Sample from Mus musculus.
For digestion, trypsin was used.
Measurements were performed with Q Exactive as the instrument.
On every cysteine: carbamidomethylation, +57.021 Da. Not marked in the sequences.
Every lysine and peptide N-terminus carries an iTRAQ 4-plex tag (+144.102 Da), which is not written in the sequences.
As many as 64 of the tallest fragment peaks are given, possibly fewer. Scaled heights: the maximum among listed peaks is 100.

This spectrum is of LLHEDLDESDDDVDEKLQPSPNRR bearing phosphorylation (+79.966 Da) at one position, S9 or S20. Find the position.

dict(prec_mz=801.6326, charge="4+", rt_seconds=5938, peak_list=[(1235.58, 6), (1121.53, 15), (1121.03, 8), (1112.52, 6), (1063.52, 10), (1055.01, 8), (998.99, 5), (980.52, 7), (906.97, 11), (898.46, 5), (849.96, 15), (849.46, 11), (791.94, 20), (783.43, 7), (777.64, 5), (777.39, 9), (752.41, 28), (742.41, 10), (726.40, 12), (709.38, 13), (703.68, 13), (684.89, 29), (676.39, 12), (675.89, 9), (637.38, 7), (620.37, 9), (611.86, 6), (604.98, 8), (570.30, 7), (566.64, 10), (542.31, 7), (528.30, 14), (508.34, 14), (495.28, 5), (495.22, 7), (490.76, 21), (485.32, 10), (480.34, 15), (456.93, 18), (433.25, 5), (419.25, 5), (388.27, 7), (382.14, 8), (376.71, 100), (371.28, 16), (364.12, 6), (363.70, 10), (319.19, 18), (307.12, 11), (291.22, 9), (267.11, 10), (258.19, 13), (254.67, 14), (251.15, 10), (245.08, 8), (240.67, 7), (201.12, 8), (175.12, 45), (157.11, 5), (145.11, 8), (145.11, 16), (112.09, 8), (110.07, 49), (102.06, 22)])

The peptide is LLHEDLDES[Phospho]DDDVDEKLQPSPNRR, with the modification on S9. What is seen for y10+++ at 456.93, y10++ at 684.89 and y12++ at 791.94 fits S9 and does not fit S20.

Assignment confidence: 0.99
Assignments: 175.12 y1, 542.31 y4, 726.40 y6, 363.70 y6++, 620.37 y9++, 684.89 y10++, 456.93 y10+++, 742.41 y11++, 495.28 y11+++, 791.94 y12++, 528.30 y12+++, 849.46 y13++, 566.64 y13+++, 906.97 y14++, 604.98 y14+++, 258.19 b1, 371.28 b2, 508.34 b3, 254.67 b3++, 637.38 b4, 319.19 b4++, 752.41 b5, 376.71 b5++, 433.25 b6++, 980.52 b7, 490.76 b7++, 157.11 y1-H2O, 709.38 y6-NH3, 611.86 y9-NH3++, 675.89 y10-H2O++, 676.39 y10-NH3++, 783.43 y12-NH3++, 898.46 y14-NH3++, 998.99 y16-H3PO4++, 1063.52 y17-H3PO4++, 1121.03 y18-H3PO4++, 480.34 a3, 245.08 internal ED, 251.15 internal LH, 267.11 internal HE, 364.12 internal HED-H2O, 382.14 internal HED, 495.22 internal LHED, 102.06 immonium E, 110.07 immonium H, 112.09 immonium R-NH3, 145.11 tag ion, 849.96 y13++ iso1, 1121.53 y18-H3PO4++ iso1